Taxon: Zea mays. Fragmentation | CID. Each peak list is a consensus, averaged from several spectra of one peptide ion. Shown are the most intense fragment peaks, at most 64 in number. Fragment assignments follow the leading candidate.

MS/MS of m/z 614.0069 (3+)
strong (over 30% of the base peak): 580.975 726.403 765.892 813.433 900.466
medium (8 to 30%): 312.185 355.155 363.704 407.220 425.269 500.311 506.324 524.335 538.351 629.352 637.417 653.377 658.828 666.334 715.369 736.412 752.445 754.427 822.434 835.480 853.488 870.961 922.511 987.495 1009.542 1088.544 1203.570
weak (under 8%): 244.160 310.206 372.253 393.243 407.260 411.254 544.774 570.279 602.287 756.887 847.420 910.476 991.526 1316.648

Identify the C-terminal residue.
Residue: lysine (K).

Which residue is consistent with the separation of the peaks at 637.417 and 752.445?
A gap of 115.028 fits aspartate (D), residue mass 115.027.

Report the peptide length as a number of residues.
It has 17 residues.

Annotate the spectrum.
244.160 y2 +PK
372.253 y3 +K
500.311 y4 +Q
629.352 y5 +E
726.403 y6 +P
363.704 y6^2+
813.433 y7 +S
407.220 y7^2+
900.466 y8 +S
987.495 y9 +S
1088.544 y10 +T
544.774 y10^2+
1203.570 y11 +D
602.287 y11^2+
1316.648 y12 +I
658.828 y12^2+
715.369 y13^2+ +I
765.892 y14^2+ +T
822.434 y15^2+ +I
870.961 y16^2+ +P
580.975 y16^3+
310.206 b3 +VPI
411.254 b4 +T
524.335 b5 +I
637.417 b6 +I
752.445 b7 +D
853.488 b8 +T
756.887 y14-18^2+
393.243 b4-18
506.324 b5-18
835.480 b8-18
922.511 b9-18
1009.542 b10-18
312.185 int PIT
355.155 int PEQ
425.269 int PITI
538.351 int PITII
653.377 int PITIID

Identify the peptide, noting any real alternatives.
VPITIIDTSSSPEQKPK
Assignment confidence: 99%